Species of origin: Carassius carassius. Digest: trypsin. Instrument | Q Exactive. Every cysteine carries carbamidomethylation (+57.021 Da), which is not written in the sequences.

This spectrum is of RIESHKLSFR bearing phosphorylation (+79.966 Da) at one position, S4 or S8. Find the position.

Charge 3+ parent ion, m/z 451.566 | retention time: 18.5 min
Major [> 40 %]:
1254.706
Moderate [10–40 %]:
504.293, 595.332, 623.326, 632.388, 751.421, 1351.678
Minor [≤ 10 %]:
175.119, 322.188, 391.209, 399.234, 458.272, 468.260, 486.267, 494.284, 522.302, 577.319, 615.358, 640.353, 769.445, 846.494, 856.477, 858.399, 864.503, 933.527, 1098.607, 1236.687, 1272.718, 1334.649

Position of the modification: S8. Written out: RIESHKLS[Phospho]FR. On the basis of b4 at 486.267, b5 at 623.326 and b6 at 751.421, the site that fits is S8, not S4.

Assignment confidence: 0.99
Peak labels:
mz,ion
175.119,y1
322.188,y2
391.209,y3-H3PO4
399.234,b3
458.272,a4
468.260,b4-H2O
486.267,b4
504.293,y4-H3PO4
595.332,a5
623.326,b5
632.388,y5-H3PO4
751.421,b6
769.445,y6-H3PO4
846.494,b7-H2O
856.477,y7-H3PO4
864.503,b7
933.527,b8-H3PO4
1098.607,y9-H3PO4